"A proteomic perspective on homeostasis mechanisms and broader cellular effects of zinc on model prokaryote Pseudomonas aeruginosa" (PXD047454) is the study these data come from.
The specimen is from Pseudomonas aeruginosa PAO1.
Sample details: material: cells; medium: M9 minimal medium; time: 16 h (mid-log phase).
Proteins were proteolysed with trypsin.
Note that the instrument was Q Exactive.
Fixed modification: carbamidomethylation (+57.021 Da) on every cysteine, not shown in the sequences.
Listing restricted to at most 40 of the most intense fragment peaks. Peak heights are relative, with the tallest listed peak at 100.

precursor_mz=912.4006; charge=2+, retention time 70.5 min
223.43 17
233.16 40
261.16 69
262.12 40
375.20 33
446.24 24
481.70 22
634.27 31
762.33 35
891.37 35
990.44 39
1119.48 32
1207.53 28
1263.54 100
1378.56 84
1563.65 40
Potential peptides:
  IFNADGSEVEQCGNGAR | near certain
Calculated mass: 1822.7904 Da
Mass error: -2.1 ppm
Share of listed intensity explained: 90%
Bonds covered: 9 of 16
Protein: Diaminopimelate epimerase (dapF, Q51564)
Order taken from the database: I1-F2, G6-S7, C12-R17
Peaks accounted for:
233.16  a2
261.16  b2
262.12  internal FN
375.20  b3
446.24  b4
634.27  y6
762.33  y7
891.37  y8
990.44  y9
1119.48  y10
1263.54  y12
1378.56  y13
1563.65  y15